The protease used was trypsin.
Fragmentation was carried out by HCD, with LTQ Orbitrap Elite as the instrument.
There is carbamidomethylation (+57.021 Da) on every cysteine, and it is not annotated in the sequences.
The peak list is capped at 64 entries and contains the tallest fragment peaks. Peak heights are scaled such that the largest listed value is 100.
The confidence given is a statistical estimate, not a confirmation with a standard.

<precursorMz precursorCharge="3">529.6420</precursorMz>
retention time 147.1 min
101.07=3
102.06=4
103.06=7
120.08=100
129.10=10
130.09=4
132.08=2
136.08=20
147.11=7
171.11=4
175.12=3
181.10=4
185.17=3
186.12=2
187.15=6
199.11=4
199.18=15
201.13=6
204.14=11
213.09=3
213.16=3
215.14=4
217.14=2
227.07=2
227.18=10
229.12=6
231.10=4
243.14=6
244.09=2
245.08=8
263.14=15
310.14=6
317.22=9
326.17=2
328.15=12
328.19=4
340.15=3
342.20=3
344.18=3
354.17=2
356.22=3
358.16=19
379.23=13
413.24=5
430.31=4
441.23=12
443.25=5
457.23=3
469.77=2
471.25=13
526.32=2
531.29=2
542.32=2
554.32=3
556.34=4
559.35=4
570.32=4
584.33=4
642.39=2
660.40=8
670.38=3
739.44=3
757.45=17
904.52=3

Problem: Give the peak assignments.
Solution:
147.11	y(1)
204.14	y(2)
317.22	y(3)
430.31	y(4)
559.35	y(5)
660.40	y(6)
757.45	y(7)
379.23	y(7)²⁺
904.52	y(8)
227.18	b(2)
356.22	b(3)
471.25	b(4)
584.33	b(5)
129.10	y(1)-H2O
130.09	y(1)-NH3
186.12	y(2)-H2O
542.32	y(5)-NH3
642.39	y(6)-H2O
739.44	y(7)-H2O
199.18	a(2)
443.25	a(4)
556.34	a(5)
171.11	int(IG)
181.10	int(PT-H2O)
185.17	int(LV-CO)
199.11	int(PT)
201.13	int(DL-CO)
213.09	int(TE-H2O)
213.16	int(LV)
215.14	int(LE-CO)
227.07	int(ED-H2O)
229.12	int(DL)
231.10	int(TE)
243.14	int(LE)
245.08	int(ED)
310.14	int(PTE-H2O)
326.17	int(TEI-H2O)
328.15	int(PTE)
328.19	int(DLV)
340.15	int(LED-H2O)
344.18	int(TEI)
358.16	int(LED)
413.24	int(EIIG)
441.23	int(PTEI)
457.23	int(EDLV)
554.32	int(PTEII)
102.06	immonium E
120.08	immonium F

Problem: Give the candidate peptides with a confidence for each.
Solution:
1) ILEDLVFPTEIIGK (confidence 99%)

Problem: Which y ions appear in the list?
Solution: y1, y2, y3, y4, y5, y6, y7 and y8.

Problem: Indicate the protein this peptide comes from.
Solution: Small ribosomal subunit protein eS7 (RPS7A, Q5AJ93), residues 121 to 134.

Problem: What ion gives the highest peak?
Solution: Peak m/z 120.08 -> immonium F: the immonium ion of phenylalanine.